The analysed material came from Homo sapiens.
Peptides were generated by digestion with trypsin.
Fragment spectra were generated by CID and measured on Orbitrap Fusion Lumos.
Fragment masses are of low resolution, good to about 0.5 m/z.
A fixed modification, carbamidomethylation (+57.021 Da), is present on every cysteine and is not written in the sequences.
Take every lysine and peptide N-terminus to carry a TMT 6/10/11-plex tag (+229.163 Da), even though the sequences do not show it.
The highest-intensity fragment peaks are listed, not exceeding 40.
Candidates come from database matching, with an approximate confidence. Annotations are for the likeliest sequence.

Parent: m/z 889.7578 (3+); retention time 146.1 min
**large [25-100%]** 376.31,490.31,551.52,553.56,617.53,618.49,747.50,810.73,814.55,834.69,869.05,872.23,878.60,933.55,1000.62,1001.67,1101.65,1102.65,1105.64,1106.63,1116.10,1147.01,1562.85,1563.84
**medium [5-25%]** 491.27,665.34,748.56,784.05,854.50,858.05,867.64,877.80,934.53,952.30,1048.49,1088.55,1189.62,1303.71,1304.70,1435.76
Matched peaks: y1 = 376.31, y2 = 490.31, y3 = 618.49, y4 = 747.50, y6 = 933.55, y8 = 1105.64, y8(2+) = 553.56, y9(2+) = 617.53, y12(2+) = 784.05, y13(2+) = 834.69, b5 = 814.55, b6 = 1000.62, b7 = 1101.65, b7(2+) = 551.52, b9 = 1303.71, b11 = 1562.85, b12(2+) = 810.73, y8-17 = 1088.55, y7 or y16(2+) = 1048.49, y2 13C = 491.27, y4 13C = 748.56, y6 13C = 934.53, b6 13C = 1001.67, b7 13C = 1102.65, y8 13C = 1106.63, b11 13C = 1563.84
Possible peptides: {"DNLT[+27.9949]LWTSDMQGDGEEQNK": 0.80}